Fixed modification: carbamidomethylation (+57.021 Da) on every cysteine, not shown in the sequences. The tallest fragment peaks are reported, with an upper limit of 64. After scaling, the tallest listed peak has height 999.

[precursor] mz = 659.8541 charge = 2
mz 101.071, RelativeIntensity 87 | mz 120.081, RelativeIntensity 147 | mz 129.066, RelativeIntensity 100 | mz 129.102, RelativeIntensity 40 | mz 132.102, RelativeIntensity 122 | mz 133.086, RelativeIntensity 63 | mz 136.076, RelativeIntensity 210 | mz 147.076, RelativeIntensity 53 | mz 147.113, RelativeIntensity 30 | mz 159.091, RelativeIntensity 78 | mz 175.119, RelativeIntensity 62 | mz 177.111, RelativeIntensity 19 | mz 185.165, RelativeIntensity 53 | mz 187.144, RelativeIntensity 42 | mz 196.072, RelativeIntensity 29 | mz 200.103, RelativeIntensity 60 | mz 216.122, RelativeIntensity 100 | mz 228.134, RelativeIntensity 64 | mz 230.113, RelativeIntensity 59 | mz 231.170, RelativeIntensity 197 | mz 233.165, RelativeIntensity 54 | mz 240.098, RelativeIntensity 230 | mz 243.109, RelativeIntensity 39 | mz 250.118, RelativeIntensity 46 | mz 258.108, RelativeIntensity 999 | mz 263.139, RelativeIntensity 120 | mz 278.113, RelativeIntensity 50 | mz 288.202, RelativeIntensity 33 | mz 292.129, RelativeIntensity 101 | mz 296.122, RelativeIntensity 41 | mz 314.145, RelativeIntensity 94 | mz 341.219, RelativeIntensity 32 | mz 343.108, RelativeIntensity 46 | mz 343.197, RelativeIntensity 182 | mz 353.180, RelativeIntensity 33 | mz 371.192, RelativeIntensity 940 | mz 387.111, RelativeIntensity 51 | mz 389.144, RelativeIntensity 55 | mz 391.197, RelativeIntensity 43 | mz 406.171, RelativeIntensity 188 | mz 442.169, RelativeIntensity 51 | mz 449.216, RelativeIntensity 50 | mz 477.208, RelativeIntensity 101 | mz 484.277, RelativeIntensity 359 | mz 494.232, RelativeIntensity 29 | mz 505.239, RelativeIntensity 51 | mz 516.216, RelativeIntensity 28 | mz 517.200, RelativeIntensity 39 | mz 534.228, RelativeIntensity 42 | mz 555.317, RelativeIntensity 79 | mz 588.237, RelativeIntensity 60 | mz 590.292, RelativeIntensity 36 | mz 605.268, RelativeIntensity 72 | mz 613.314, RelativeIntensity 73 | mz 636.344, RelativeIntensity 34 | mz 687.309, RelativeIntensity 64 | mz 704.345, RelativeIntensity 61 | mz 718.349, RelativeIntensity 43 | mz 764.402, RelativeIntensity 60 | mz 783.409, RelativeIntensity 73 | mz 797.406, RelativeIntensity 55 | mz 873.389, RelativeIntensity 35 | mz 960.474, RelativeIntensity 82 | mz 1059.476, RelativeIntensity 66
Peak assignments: 132.102 -> y1 +I, 231.170 -> y2 +V, 636.344 -> y5 +NYQ, 764.402 -> y6 +Q, 258.108 -> b2 +(fo)-TQ, 371.192 -> b3 +L, 484.277 -> b4 +I, 555.317 -> b5 +A, 797.406 -> b7 +QN, 960.474 -> b8 +Y, 341.219 -> y3-H2O, 240.098 -> b2-H2O, 353.180 -> b3-H2O, 230.113 -> a2, 343.197 -> a3, 200.103 -> int AQ, 228.134 -> int QV, 243.109 -> int QN, 250.118 -> int NY-CO, 278.113 -> int NY, 292.129 -> int YQ, 314.145 -> int AQN, 391.197 -> int YQV, 406.171 -> int QNY, 477.208 -> int AQNY, 505.239 -> int NYQV, 534.228 -> int QNYQ, 101.071 -> imm Q, 136.076 -> imm Y
Candidate: (fo)-TQLIAQNYQVI
Estimated confidence: fairly confident
Modified residues: formylation on the N-terminus | Molecular formula: C59H95N15O19 | Calculated monoisotopic mass: 1317.6929 Da | Mass error: +0.6 ppm | Intensity explained: 70% | Bonds covered: 9 of 10 | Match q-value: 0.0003

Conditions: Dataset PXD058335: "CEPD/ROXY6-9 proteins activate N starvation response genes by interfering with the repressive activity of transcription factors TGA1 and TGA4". Sample origin: Arabidopsis thaliana. Protein digestion was performed with trypsin. Note that the instrument was Q Exactive HF. Processing: isotope clusters collapsed and converted to charge 1; other peaks left as measured.